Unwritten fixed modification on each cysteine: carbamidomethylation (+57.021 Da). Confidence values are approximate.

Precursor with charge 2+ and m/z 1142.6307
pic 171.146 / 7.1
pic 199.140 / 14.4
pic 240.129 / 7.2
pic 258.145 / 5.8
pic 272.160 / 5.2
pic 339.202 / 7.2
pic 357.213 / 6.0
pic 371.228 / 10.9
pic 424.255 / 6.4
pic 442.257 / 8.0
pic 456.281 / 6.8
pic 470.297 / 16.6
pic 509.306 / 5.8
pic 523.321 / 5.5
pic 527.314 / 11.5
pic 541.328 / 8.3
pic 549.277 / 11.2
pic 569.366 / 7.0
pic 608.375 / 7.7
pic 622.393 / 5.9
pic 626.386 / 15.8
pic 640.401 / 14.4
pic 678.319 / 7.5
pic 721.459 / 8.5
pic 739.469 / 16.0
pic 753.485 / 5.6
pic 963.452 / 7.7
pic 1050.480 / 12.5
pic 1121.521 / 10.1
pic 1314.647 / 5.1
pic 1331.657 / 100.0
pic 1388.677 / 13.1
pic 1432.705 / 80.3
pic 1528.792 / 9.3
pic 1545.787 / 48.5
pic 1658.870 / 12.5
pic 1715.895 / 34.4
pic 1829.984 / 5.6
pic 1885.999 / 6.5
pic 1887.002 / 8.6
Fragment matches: 549.28: y4, 678.32: y5, 963.45: y8, 1050.48: y9, 1121.52: y10, 1331.66: y12, 1432.71: y13, 1545.79: y14, 1658.87: y15, 1715.90: y16, 1886.00: y18, 456.28: b5, 569.37: b6, 626.39: b7, 739.47: b8, 608.38: b7-H2O, 721.46: b8-H2O, 258.15: internal-VTG, 272.16: internal-TGL, 357.21: internal-VVTG, 371.23: internal-VTGL, 1887.00: y18 isotope
Possible sequences: {"VVVTGLGLITPLASGVEETWSR": 0.99}
Calculated mass: 2283.2474 Da; Cleavages seen: 12 of 21; Protein's organism: Ruegeria pomeroyi; Neutral mass: 2283.247 Da; Residues the ladder does not order: V1-T4, P11-L12, G15-E17, T19-R22

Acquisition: The study's record names Alteromonas macleodii and Ruegeria pomeroyi DSS-3. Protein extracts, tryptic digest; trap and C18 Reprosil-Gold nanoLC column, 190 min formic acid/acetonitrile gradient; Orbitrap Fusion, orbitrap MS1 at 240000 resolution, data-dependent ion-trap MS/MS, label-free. Sample conditions: strain: DSS-3; material: cells; medium: glucose + acetate. Digestion enzyme: trypsin. Acquisition instrument: Orbitrap Fusion.